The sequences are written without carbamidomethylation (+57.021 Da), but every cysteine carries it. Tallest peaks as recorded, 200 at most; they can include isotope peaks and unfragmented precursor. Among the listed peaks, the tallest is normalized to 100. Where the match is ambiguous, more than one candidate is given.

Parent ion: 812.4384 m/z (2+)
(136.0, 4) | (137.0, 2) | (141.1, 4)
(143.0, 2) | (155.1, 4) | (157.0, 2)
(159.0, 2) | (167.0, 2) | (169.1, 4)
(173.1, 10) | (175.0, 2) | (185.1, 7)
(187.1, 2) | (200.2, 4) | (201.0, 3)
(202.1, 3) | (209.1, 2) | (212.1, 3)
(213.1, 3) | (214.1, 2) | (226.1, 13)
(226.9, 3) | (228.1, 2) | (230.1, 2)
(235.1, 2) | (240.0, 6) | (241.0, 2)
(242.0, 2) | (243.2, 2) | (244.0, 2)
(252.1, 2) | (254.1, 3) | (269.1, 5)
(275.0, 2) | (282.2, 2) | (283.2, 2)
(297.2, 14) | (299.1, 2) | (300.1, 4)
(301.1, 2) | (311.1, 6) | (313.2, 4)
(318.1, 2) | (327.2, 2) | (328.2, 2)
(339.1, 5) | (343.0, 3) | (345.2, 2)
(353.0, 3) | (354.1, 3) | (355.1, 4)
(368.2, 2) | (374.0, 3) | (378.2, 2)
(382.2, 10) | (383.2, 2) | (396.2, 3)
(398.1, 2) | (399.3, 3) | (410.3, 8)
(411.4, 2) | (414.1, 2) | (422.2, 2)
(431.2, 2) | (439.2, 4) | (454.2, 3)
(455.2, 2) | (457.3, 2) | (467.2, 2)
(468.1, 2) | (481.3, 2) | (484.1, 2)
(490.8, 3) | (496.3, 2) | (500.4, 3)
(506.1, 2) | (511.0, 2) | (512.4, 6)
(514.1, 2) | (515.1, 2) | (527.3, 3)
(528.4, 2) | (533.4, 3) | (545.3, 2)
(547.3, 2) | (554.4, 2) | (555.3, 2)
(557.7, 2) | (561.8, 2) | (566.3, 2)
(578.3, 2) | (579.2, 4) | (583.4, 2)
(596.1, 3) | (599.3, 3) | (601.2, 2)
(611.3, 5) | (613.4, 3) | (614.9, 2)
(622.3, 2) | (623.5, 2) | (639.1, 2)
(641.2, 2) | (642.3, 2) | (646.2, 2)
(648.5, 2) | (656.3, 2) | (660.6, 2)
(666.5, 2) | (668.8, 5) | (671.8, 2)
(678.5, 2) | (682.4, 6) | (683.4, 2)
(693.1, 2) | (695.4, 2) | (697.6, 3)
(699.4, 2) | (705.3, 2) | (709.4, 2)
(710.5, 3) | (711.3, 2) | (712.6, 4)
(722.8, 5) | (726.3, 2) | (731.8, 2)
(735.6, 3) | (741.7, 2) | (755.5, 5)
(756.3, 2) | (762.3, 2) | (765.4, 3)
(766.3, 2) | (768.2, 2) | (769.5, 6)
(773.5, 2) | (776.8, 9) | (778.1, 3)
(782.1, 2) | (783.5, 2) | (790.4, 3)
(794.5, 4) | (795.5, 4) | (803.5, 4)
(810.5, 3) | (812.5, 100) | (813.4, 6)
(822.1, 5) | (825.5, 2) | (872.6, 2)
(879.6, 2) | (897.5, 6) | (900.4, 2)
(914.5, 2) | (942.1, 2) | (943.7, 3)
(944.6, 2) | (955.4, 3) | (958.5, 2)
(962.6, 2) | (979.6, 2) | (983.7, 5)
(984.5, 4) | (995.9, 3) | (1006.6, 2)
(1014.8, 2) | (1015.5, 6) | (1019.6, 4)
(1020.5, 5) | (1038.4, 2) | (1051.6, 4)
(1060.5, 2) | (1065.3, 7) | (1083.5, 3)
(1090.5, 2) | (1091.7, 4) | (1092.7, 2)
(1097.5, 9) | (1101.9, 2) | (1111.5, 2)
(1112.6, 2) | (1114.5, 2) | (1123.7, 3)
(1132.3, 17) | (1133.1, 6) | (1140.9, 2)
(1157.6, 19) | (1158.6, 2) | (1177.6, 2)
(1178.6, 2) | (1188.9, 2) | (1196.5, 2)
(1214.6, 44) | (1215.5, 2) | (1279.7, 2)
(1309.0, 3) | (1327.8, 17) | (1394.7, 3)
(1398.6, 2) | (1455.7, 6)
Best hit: APGAIGPYSQAVLVDR(+10) 99%
Modified residues: a heavy SILAC label on R16
Elemental formula: C66[13C]6H116N16[15N]4O22
Share of listed intensity explained: 28%
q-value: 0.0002
Protein: 2-iminobutanoate/2-iminopropanoate deaminase (RIDA, P52758)
Location: 14-29
Taxon: Homo sapiens
Measured neutral mass: 1622.862 Da
Residues the ladder does not order: S9-Q10
Explained peaks:
- y1, 185.1
- y2, 300.1
- y3, 399.3
- y4, 512.4
- y5, 611.3
- y6, 682.4
- y8, 897.5
- y9, 1060.5
- y10, 1157.6
- y10^2, 579.2
- y11, 1214.6
- y12, 1327.8
- y14, 1455.7
- y15^2, 776.8
- b2, 169.1
- b3, 226.1
- b4, 297.2
- b5, 410.3
- b6, 467.2
- a2, 141.1
- a4, 269.1
- a6, 439.2
- y3-NH3 or a5, 382.2
- prec-H2O^2, 803.5
- imm Y, 136.0
- b5 iso1, 411.4
- y6 iso1, 683.4
- y10 iso1, 1158.6
- y11 iso1, 1215.5

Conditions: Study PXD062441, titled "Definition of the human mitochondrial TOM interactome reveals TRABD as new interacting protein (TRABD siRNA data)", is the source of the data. Species of origin: Homo sapiens. Experimental condition: strain: HEK293 Flp-In T-REx; material: whole cell lysate; medium: SILAC DMEM high glucose with 10% dialyzed FBS; time: 72 h after siRNA transfection; silac mix: TRABD siRNA versus non-targeting siRNA. Proteins were proteolysed with trypsin. The fragmentation method was HCD, and the measurements were made on Orbitrap Ascend. Fragment tolerance: 0.5 m/z.